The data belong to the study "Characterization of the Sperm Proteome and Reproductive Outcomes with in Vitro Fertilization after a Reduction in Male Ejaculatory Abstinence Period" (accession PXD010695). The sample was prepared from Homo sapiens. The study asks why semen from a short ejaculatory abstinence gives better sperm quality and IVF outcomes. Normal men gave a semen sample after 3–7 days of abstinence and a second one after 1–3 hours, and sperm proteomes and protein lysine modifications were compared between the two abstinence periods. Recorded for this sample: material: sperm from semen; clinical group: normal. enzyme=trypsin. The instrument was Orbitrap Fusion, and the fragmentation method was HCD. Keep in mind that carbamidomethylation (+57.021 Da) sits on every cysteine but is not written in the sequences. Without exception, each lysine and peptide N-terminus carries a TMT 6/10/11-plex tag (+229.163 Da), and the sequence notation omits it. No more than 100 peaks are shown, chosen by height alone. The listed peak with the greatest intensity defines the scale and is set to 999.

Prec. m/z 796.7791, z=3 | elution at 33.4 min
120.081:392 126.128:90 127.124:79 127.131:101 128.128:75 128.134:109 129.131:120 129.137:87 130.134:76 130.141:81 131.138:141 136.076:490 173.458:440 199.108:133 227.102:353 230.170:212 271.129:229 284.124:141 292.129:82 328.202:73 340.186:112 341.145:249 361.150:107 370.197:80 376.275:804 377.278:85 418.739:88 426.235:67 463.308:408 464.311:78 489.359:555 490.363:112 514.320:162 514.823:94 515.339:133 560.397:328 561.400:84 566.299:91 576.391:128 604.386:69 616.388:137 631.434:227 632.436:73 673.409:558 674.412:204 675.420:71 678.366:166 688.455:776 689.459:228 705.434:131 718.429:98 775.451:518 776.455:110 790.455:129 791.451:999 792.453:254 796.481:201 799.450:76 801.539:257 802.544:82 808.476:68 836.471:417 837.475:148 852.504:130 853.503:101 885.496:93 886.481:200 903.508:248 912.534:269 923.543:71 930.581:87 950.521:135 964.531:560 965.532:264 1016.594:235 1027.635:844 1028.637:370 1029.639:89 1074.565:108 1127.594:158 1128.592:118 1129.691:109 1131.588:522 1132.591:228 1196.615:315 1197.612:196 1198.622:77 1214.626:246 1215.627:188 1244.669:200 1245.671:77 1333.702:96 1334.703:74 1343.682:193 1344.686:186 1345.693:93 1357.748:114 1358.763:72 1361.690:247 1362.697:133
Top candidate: TLATGYQYSFPELGAALK, 99%
Modifications: only the fixed ones
Chemical formula: C106[13C]8H176N22[15N]2O31
Calculated monoisotopic mass: 2387.3142 Da
Cleavages seen: 15 of 17
Taxon: Homo sapiens
Precursor neutral mass: 2387.315 Da
Residues whose order the peaks leave open: T1-A3
Fragment assignments: 1027.635: y8; 376.275: y1; 688.455: y5; 964.531: b7; 673.409: b5; 489.359: y2; 136.076: Y immonium; 836.471: b6; 120.081: F immonium; 1028.637: y8 M+1; 227.102: int(PE); 560.397: y3; 1196.615: b9-18; 965.532: b7 M+1; 801.539: y6; 1361.690: b10; 1214.626: b9; 689.459: y5 M+1; 631.434: y4; 230.170: intact tag; 674.412: b5 M+1; 1197.612: b9-18 M+1; 1343.682: b10-18; 1215.627: b9 M+1; 1344.686: b10-18 M+1; 514.320: y8^2; 1127.594: b8; 837.475: b6 M+1; 131.138: tag reporter; 616.388: b4; 515.339: b3; 1362.697: b10 M+1; 199.108: int(PE-28); 129.131: tag reporter; 1128.592: b8 M+1; 340.186: int(PEL); 490.363: y2 M+1; 128.134: tag reporter; 127.131: tag reporter; 1333.702: a10; 514.823: y8^2 M+1; 1345.693: b10-18 M+2; 126.128: tag reporter; 1029.639: y8 M+2; 930.581: y7; 129.137: tag reporter; 377.278: y1 M+1; 561.400: y3 M+1; 292.129: int(YQ); 802.544: y6 M+1; 130.141: tag reporter; 127.124: tag reporter; 1198.622: b9-18 M+2; 130.134: tag reporter; 128.128: tag reporter; 1334.703: a10 M+1; 632.436: y4 M+1; 675.420: b5 M+2; 808.476: a6